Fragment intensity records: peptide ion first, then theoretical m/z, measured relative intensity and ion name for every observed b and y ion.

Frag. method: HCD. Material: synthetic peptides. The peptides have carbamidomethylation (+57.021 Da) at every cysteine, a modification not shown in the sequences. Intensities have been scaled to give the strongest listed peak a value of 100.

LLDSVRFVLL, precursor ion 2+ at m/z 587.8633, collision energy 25
132.102 [35] [y(1)] 227.175 [83] [b(2)]
245.186 [100] [y(2)] 342.202 [19] [b(3)]
344.254 [2] [y(3)] 416.240 [10] [b(7)^2]
429.234 [4] [b(4)] 465.774 [52] [b(8)^2]
491.323 [2] [y(4)] 522.316 [35] [b(9)^2]
528.303 [2] [b(5)] 531.321 [3] [y(9)^2]
647.424 [11] [y(5)] 684.404 [5] [b(6)]
746.492 [5] [y(6)] 831.472 [9] [b(7)]
833.524 [13] [y(7)] 930.541 [73] [b(8)]
948.551 [83] [y(8)] 1043.625 [26] [b(9)]
1061.635 [9] [y(9)]

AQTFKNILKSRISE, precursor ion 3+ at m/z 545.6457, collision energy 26
148.060 [2] [y(1)] 200.103 [53] [b(2)]
235.092 [2] [y(2)] 301.151 [5] [b(3)]
360.206 [5] [y(6)^2] 402.224 [3] [b(7)^2]
416.748 [5] [y(7)^2] 504.278 [1] [y(4)]
530.311 [4] [y(9)^2] 591.310 [15] [y(5)]
594.359 [7] [y(10)^2] 644.380 [1] [b(11)^2]
667.893 [18] [y(11)^2] 690.357 [4] [b(6)]
718.417 [100] [y(12)^2] 719.405 [38] [y(6)]
744.438 [2] [b(13)^2] 782.446 [2] [y(13)^2]
803.441 [7] [b(7)] 832.489 [4] [y(7)]
916.525 [3] [b(8)] 1059.616 [2] [y(9)]

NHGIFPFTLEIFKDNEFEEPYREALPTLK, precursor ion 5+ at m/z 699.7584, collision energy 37
147.113 [26] [y(1)] 252.109 [33] [b(2)]
260.197 [18] [y(2)] 285.145 [2] [b(5)^2]
309.131 [37] [b(3)] 333.672 [14] [b(6)^2]
361.245 [2] [y(3)] 422.215 [45] [b(4)]
457.730 [3] [b(8)^2] 458.297 [33] [y(4)]
569.283 [100] [b(5)] 571.381 [3] [y(5)]
594.343 [11] [y(10)^2] 658.864 [7] [y(11)^2]
666.336 [6] [b(6)] 693.685 [4] [y(17)^3]
723.385 [9] [y(12)^2] 742.707 [3] [y(18)^3]
780.402 [2] [y(19)^3] 796.920 [7] [y(13)^2]
813.404 [13] [b(7)] 823.416 [4] [y(20)^3]
830.430 [2] [b(14)^2] 861.441 [3] [y(14)^2]
914.452 [8] [b(8)] 918.462 [6] [y(15)^2]
975.468 [2] [b(24)^3] 975.976 [13] [y(16)^2]
1040.023 [8] [y(17)^2] 1113.557 [5] [y(18)^2]
1187.678 [9] [y(10)] 1234.621 [2] [y(20)^2]
1316.721 [2] [y(11)] 1445.763 [2] [y(12)]

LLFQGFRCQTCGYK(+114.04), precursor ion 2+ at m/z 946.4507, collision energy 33
227.175 [37] [b(2)] 261.156 [100] [y(1)]
374.244 [5] [b(3)] 424.219 [37] [y(2)]
481.241 [20] [y(3)] 502.302 [3] [b(4)]
641.271 [12] [y(4)] 742.319 [10] [y(5)]
833.367 [9] [y(12)^2] 862.493 [9] [b(7)]
1022.524 [6] [b(8)] 1150.583 [14] [b(9)]
1186.509 [12] [y(8)] 1251.630 [15] [b(10)]
1333.578 [11] [y(9)] 1390.599 [38] [y(10)]
1411.661 [12] [b(11)] 1468.682 [19] [b(12)]
1518.658 [15] [y(11)] 1631.746 [18] [b(13)]
1665.726 [11] [y(12)]

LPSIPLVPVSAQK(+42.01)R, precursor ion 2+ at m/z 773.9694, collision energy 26
211.144 [10] [b(2)] 298.176 [25] [b(3)]
411.260 [26] [b(4)] 414.240 [2] [y(7)^2]
463.775 [2] [y(8)^2] 508.313 [1] [b(5)]
568.843 [18] [y(10)^2] 621.397 [3] [b(6)]
625.385 [3] [y(11)^2] 631.352 [3] [y(5)]
717.427 [6] [y(13)^2] 720.465 [10] [b(7)]
827.473 [62] [y(7)] 926.542 [7] [y(8)]
1039.626 [4] [y(9)] 1136.679 [100] [y(10)]
1249.763 [1] [y(11)] 1336.795 [4] [y(12)]

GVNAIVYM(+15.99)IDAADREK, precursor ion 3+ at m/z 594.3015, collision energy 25
157.097 [16] [b(2)] 271.140 [16] [b(3)]
342.177 [15] [b(4)] 432.257 [3] [y(3)]
455.261 [4] [b(5)] 532.756 [5] [y(9)^2]
614.287 [27] [y(10)^2] 618.321 [2] [y(5)]
663.822 [73] [y(11)^2] 689.358 [6] [y(6)]
720.364 [67] [y(12)^2] 755.882 [34] [y(13)^2]
804.385 [14] [y(7)] 812.904 [100] [y(14)^2]
917.469 [4] [y(8)] 1064.504 [3] [y(9)]
1227.567 [4] [y(10)]

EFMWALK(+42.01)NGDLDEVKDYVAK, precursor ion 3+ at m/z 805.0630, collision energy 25
147.113 [4] [y(1)] 218.150 [6] [y(2)]
277.118 [34] [b(2)] 317.218 [2] [y(3)]
408.159 [15] [b(3)] 480.282 [5] [y(4)]
590.316 [4] [y(10)^2] 594.238 [4] [b(4)]
595.309 [3] [y(5)] 665.275 [7] [b(5)]
676.341 [10] [y(12)^2] 723.404 [3] [y(6)]
733.362 [34] [y(13)^2] 778.359 [4] [b(6)]
818.415 [61] [y(14)^2] 874.957 [77] [y(15)^2]
910.475 [100] [y(16)^2] 948.465 [7] [b(7)]
951.515 [2] [y(8)] 1003.515 [58] [y(17)^2]
1066.542 [4] [y(9)] 1069.035 [22] [y(18)^2]
1179.626 [4] [y(10)] 1351.674 [4] [y(12)]
1465.717 [6] [y(13)]

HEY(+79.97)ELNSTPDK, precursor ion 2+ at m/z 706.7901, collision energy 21
147.113 [17] [y(1)] 267.109 [42] [b(2)]
359.193 [100] [y(3)] 460.240 [8] [y(4)]
547.272 [6] [y(5)] 638.261 [18] [y(10)^2]
639.181 [8] [b(4)] 661.315 [6] [y(6)]
752.265 [5] [b(5)] 774.399 [8] [y(7)]
866.308 [21] [b(6)] 903.442 [7] [y(8)]
953.340 [6] [b(7)] 1054.388 [36] [b(8)]
1146.471 [42] [y(9)] 1266.467 [23] [b(10)]
1275.514 [20] [y(10)]